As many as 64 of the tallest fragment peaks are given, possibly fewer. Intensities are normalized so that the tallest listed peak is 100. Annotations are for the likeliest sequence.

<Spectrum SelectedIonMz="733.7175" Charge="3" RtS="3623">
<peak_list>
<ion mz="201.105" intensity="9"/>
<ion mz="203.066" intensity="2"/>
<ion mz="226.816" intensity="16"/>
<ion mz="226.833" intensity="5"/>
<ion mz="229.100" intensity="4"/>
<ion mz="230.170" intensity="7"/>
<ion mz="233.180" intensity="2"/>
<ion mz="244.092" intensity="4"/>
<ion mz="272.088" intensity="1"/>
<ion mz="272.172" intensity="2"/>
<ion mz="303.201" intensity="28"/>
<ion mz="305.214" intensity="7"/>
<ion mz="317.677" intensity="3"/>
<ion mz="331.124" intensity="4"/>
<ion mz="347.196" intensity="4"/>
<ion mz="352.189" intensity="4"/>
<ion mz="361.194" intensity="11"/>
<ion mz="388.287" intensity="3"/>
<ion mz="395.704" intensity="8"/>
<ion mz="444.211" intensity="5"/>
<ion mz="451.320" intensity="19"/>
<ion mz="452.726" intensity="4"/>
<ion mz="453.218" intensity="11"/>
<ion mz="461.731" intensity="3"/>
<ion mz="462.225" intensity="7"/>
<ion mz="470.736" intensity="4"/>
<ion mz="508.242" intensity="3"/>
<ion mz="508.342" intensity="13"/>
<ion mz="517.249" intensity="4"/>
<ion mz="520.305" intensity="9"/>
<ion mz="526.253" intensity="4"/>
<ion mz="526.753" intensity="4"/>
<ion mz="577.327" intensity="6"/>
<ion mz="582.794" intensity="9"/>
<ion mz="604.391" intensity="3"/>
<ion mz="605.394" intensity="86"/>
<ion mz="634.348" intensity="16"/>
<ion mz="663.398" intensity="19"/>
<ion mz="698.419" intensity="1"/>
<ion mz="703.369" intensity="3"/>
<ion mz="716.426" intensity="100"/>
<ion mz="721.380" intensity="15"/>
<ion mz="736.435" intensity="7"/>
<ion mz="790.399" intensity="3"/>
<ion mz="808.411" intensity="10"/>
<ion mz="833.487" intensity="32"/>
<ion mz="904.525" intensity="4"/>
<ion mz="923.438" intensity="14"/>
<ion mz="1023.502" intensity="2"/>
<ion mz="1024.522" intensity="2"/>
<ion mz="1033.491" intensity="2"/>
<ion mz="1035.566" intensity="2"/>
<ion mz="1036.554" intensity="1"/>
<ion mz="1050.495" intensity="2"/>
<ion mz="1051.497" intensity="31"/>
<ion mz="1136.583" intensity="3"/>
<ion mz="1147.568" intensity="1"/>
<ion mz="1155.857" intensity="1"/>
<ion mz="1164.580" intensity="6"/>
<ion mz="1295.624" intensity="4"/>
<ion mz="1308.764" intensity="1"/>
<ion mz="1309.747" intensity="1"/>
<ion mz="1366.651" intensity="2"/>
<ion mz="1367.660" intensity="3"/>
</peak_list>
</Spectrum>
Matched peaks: [(201.11, "internal PM-CO"), (203.07, "internal SD"), (229.10, "internal PM"), (244.09, "internal DQ"), (303.20, "y3++"), (305.21, "tag ion"), (331.12, "internal SDQ"), (444.21, "internal SDQI"), (451.32, "y1"), (508.34, "y2"), (520.31, "b3"), (577.33, "b4"), (605.39, "y3"), (634.35, "b5"), (703.37, "b6-H2O"), (721.38, "b6"), (736.44, "y4"), (790.40, "b7-H2O"), (808.41, "b7"), (833.49, "y5"), (904.53, "y6"), (923.44, "b8"), (1023.50, "a9"), (1033.49, "b9-H2O"), (1035.57, "y7"), (1051.50, "b9"), (1136.58, "a10"), (1164.58, "b10"), (1295.62, "b11"), (1366.65, "b12"), (1367.66, "b12 13C")]
Best hit: (+304.21)-GGTGGSSDQIMAPMPGK(+304.21)
Confidence in the match: 0.98
Modifications: a TMTpro tag on the N-terminus and a TMTpro tag on K17
Elemental formula: C80[13C]14H157N21[15N]4O30S2
Calculated mass: 2198.1321 Da
Explained intensity: 58%
Precursor neutral mass: 2198.131 Da
Order not fixed by the main ion series: G1-T3

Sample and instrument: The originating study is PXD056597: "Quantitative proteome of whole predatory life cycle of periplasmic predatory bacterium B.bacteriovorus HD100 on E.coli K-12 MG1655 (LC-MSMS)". Taxonomy: Bdellovibrio bacteriovorus HD100. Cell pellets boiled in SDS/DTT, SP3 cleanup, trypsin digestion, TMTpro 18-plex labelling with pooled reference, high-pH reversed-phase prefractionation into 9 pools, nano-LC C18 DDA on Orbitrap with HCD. The sample: strain: HD100 and K-12 MG1655; material: cell pellet; genotype: wild type; medium: Ca/HEPES buffer. Protein cleavage by trypsin. Note that the instrument was Orbitrap Fusion Lumos.